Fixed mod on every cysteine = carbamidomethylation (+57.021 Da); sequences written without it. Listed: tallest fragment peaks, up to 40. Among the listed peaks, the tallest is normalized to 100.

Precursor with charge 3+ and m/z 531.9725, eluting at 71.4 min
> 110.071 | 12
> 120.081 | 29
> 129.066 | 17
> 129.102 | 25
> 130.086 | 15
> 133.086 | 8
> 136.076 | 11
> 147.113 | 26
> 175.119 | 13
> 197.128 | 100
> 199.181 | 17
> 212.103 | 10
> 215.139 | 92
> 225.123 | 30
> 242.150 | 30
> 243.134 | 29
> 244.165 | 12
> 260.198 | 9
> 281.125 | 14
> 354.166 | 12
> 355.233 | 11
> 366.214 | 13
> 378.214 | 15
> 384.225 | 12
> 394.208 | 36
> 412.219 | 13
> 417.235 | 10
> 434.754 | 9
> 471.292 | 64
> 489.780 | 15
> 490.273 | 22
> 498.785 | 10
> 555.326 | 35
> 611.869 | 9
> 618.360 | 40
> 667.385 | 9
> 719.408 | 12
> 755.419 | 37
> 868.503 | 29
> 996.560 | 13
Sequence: ELEILQIHFPNLK
Estimated probability: 99%
Also possible: nothing close
Mods: none
Chemical formula: C75H120N18O20
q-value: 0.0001
Protein's organism: Dehalobacter restrictus
Order taken from the database: E1-L2, P10-N11
Peak assignments: 110.071 -> imm H, 120.081 -> imm F, 129.102 -> y1-H2O+, 130.086 -> y1-NH3+, 147.113 -> y1+, 212.103 -> internal PN, 215.139 -> a2+, 225.123 -> b2-H2O+, 242.150 -> internal LQ, 243.134 -> b2+, 260.198 -> y2+, 354.166 -> b3-H2O+, 355.233 -> internal ILQ, 378.214 -> y6++, 434.754 -> y7++, 471.292 -> y4+, 490.273 -> y8-NH3++, 498.785 -> y8++, 555.326 -> y9++, 611.869 -> y10++, 618.360 -> y5+, 667.385 -> y11-H2O++, 755.419 -> y6+, 868.503 -> y7+, 996.560 -> y8+

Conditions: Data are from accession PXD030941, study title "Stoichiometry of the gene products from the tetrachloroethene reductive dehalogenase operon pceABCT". Organism(s): Dehalobacter restrictus. Digestion was done with trypsin. Recorded with HCD fragmentation (instrument: Orbitrap Exploris 480).